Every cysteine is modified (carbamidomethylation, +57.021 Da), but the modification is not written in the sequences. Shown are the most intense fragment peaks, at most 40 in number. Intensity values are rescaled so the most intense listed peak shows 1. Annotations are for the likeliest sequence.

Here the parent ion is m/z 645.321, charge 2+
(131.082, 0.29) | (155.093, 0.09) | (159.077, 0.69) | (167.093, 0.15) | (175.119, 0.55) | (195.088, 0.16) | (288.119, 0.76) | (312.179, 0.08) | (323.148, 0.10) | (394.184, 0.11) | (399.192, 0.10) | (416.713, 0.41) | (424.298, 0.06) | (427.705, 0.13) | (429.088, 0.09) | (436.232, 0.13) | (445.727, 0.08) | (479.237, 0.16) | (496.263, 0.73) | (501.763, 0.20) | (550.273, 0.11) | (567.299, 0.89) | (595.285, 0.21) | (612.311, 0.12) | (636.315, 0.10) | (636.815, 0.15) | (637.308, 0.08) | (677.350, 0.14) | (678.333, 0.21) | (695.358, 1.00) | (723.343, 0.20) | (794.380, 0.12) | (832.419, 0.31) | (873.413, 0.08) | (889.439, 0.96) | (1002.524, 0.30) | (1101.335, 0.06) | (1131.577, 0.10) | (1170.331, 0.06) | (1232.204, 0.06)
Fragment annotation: [(175.119, "y1 +R"), (312.179, "y2 +H"), (496.263, "y4 +PS"), (567.299, "y5 +A"), (695.358, "y6 +Q"), (832.419, "y7 +H"), (416.713, "y7^2+"), (889.439, "y8 +G"), (1002.524, "y9 +L"), (501.763, "y9^2+"), (1131.577, "y10 +E"), (159.077, "b2 +SA"), (288.119, "b3 +E"), (595.285, "b6 +LGH"), (723.343, "b7 +Q"), (794.380, "b8 +A"), (479.237, "y4-17"), (550.273, "y5-17"), (677.350, "y6-18"), (678.333, "y6-17"), (131.082, "a2"), (636.315, "precursor-18^2+"), (167.093, "internal GH-28"), (195.088, "internal GH"), (323.148, "internal GHQ"), (394.184, "internal GHQA"), (436.232, "internal LGHQ"), (636.815, "precursor-18^2+ iso1")]
Interpretation: SAELGHQAPSHR
Probability correct: 0.99
Lower-ranked matches: none in contention
Modifications: none
Chemical formula: C53H84N20O18
Calculated mass: 1288.6272 Da
Cleavages seen: 9 of 11
From protein: Sarcoplasmic reticulum histidine-rich calcium-binding protein (HRC, P23327)
Position in protein: 431-442
Species: Homo sapiens
Precursor neutral mass: 1288.627 Da
Order not shown by the fragments: S1-A2, P9-S10

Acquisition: This one is from Homo sapiens. Conditions of this sample: clinical group: histologically normal; time: adult; material: heart; extract: basic reversed-phase peptide fractionation; method: basic reversed-phase fractionation, LTQ Orbitrap Elite; fraction: 05. The spectra were recorded with HCD fragmentation.